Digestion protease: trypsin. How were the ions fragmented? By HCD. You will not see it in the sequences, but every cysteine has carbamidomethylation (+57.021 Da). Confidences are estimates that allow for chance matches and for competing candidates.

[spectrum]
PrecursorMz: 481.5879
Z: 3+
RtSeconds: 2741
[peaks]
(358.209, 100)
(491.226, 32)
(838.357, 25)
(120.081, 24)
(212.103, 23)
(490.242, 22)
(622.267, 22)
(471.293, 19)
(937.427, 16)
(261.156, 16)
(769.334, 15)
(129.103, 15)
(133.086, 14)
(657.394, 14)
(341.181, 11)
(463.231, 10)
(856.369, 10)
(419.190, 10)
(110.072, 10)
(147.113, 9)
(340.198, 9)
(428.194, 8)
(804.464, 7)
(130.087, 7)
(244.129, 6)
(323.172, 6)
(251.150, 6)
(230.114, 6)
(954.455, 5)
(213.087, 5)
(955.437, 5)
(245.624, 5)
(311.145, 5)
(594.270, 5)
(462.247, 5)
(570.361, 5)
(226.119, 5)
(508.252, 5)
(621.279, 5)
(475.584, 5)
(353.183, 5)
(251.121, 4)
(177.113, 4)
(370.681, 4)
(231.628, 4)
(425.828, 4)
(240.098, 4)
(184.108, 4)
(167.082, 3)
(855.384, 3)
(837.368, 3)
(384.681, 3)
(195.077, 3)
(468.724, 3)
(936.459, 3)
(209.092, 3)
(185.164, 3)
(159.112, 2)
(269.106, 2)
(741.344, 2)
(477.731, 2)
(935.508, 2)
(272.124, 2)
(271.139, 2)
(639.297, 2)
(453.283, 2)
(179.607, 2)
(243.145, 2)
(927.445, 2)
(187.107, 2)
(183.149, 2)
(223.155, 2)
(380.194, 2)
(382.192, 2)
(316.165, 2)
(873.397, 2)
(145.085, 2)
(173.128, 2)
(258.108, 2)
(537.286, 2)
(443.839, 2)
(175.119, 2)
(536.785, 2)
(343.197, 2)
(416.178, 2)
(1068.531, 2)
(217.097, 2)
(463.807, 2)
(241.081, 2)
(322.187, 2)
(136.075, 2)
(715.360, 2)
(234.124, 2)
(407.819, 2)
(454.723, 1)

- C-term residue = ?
  K (lysine).

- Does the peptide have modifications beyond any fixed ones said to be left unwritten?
  None to report.

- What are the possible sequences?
  QELHMFSVIPNK
Match confidence: high, 99%
Alternative assignments: none in contention

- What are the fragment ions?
  immonium H at 110.07, immonium F at 120.08, y1-H2O at 129.10, y1-NH3 at 130.09, y1 at 147.11, internal SV-CO at 159.11, y3(2+) at 179.61, internal PN-CO at 184.11, internal SV at 187.11, internal PN at 212.10, internal LH-CO at 223.16, a2 at 230.11, b2-H2O at 240.10, b2-NH3 at 241.08, y2-H2O at 243.15, y2-NH3 at 244.13, b4-H2O(2+) at 245.62, internal LH at 251.15, b2 at 258.11, y2 at 261.16, internal HM at 269.11, b5-H2O(2+) at 311.15, y3-H2O at 340.20, y3-NH3 at 341.18, a3 at 343.20, b3-H2O at 353.18, y3 at 358.21, internal ELH at 380.19, internal LHM at 382.19, b6-H2O(2+) at 384.68, internal HMF at 416.18, b7-H2O(2+) at 428.19, y4-H2O at 453.28, y4 at 471.29, precursor-H2O(3+) at 475.58, b8-H2O(2+) at 477.73, b4-H2O at 490.24, b4-NH3 at 491.23, b4 at 508.25, y9(2+) at 536.79, y9(2+) isotope at 537.29, y5 at 570.36, b5-H2O at 621.28, b5-NH3 at 622.27, b5 at 639.30, y6 at 657.39, b6-NH3 at 769.33, y7 at 804.46, b7-H2O at 855.38, b7-NH3 at 856.37, b7 at 873.40, y8 at 935.51, b8-H2O at 954.46, b8-NH3 at 955.44

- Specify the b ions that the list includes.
  b2, b4, b5 and b7.

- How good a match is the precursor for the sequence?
  Theoretical m/z 481.5869; mass error +2.1 ppm.